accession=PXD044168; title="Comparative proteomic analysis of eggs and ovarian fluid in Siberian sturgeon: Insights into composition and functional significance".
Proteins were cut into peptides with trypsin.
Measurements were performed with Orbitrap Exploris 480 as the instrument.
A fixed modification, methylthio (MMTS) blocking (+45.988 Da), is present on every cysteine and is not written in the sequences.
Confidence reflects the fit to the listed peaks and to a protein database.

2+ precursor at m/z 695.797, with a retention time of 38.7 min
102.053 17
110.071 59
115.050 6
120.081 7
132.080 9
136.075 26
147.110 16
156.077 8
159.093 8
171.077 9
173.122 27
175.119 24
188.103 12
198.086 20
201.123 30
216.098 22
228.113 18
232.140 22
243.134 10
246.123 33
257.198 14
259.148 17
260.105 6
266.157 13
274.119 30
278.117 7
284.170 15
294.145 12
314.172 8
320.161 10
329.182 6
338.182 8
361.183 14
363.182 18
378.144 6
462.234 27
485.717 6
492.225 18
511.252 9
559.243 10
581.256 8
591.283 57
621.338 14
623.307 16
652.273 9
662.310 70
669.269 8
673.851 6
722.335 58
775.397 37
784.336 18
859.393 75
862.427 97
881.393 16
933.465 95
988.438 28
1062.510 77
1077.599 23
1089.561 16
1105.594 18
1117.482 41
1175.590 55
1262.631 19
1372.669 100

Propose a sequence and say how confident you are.
SWEEHMVEMGR - very high

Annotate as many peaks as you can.
H immonium = 110.071 | W immonium = 159.093 | y1 = 175.119 | y2 = 232.140 | a2 = 246.123 | b2 = 274.119 | y3 = 363.182 | y8-H2O++ = 485.717 | y4 = 492.225 | y9++ = 559.243 | y10++ = 652.273 | b5 = 669.269 | y6 = 722.335 | y7 = 859.393 | y8 = 988.438 | y9 = 1117.482
Probably co-isolated: QSLEASLAETEGR, 2+, precursor 695.84. Ions: b2 = 216.098 | b3 = 329.182 | y3 = 361.183 | y4 = 462.234 | y6 = 662.310 | y7 = 775.397 | y8 = 862.427 | y9 = 933.465 | y10 = 1062.510 | y11 = 1175.590 | y12 = 1262.631